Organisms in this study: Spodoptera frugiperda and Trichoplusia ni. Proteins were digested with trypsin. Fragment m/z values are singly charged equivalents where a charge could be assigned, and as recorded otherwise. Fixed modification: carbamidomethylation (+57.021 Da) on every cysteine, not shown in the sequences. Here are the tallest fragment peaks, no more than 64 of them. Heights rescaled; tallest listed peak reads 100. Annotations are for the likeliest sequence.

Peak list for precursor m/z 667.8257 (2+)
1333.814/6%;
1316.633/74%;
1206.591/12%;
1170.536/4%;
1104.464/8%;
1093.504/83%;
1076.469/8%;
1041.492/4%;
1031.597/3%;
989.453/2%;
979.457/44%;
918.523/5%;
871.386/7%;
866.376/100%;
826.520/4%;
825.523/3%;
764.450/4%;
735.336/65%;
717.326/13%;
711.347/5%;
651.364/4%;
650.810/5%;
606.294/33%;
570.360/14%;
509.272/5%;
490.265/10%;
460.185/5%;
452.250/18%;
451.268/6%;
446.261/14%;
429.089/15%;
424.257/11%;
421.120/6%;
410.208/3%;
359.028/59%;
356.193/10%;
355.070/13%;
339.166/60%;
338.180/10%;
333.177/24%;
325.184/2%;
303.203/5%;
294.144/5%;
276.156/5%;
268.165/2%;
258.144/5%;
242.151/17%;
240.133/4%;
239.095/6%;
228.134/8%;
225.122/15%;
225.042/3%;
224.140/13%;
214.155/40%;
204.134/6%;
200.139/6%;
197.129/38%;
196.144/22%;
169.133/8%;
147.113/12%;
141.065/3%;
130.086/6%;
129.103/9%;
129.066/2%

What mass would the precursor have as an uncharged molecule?
1333.637 Da = 2 × (m/z − 1.00728).

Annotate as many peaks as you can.
y1 at 147.113 | y2 at 276.156 | y3 at 333.177 | y4 at 446.261 | y5 at 606.294 | y6 at 735.336 | y7 at 866.376 | y8 at 979.457 | y9 at 1093.504 | y10 at 1206.591 | b2 at 242.151 | b3 at 356.193 | y1-H2O at 129.103 | y1-NH3 at 130.086 | y2-H2O at 258.144 | y6-H2O at 717.326 | y9-NH3 at 1076.469 | b2-H2O at 224.140 | b2-NH3 at 225.122 | b3-H2O at 338.180 | b3-NH3 at 339.166 | b4-H2O at 451.268 | b4-NH3 at 452.250 | b6-H2O at 711.347 | b7-H2O at 871.386 | b9-H2O at 1041.492 | b10-H2O at 1170.536 | a2 at 214.155 | internal-LN-CO at 200.139 | internal-LN at 228.134 | internal-MEC at 421.120 | internal-ECLG at 460.185

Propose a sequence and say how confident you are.
QLNLMECLGEK
Match probability: 0.99
Also possible: none in contention

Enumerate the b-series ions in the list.
b2 and b3.

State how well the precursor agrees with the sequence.
The computed m/z is 667.8258; the error is therefore -0.1 ppm.

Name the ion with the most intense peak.
The peak at m/z 866.376 is the ion y7, which here means the last 7 residues (MECLGEK), charge 1+.